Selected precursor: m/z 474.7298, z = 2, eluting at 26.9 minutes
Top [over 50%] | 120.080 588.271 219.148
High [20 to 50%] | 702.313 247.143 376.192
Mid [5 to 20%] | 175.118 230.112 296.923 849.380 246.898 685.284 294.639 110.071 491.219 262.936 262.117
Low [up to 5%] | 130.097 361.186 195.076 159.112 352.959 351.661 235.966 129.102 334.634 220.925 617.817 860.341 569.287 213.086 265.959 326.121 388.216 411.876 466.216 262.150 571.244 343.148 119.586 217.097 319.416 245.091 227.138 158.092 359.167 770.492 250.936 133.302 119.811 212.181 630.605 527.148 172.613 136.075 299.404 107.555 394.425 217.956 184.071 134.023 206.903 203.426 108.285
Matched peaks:
y1 175.118
y2 262.150
y3 376.192
y4 491.219
y5 588.271
y5^2 294.639
y6 702.313
y6^2 351.661
y7 849.380
b2 247.143
b3 361.186
y1-NH3 158.092
y3-NH3 359.167
y5-NH3 571.244
y6-NH3 685.284
y6-NH3^2 343.148
a2 219.148
prec-NH3^2 466.216
int(PD) 213.086
int(FN) 262.117
imm(F) 120.080
Peptide: VFNPDNSR (confident, 99%)
Formula: C40H61N13O14
Error: -1.1 ppm
Intensity explained: 72%
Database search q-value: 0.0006
Measured neutral mass: 947.445 Da
Peptide ends: one end was not made by the enzyme

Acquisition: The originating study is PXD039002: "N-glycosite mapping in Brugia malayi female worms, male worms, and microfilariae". Sample organism: Brugia malayi. Conditions of this sample: material: whole worms; time: adult female; treatment: PNGase F deglycosylation in 18O water; extract: total tryptic peptides (no enrichment). The peptides come from proteins digested with trypsin. Recorded with HCD fragmentation (instrument: Q Exactive).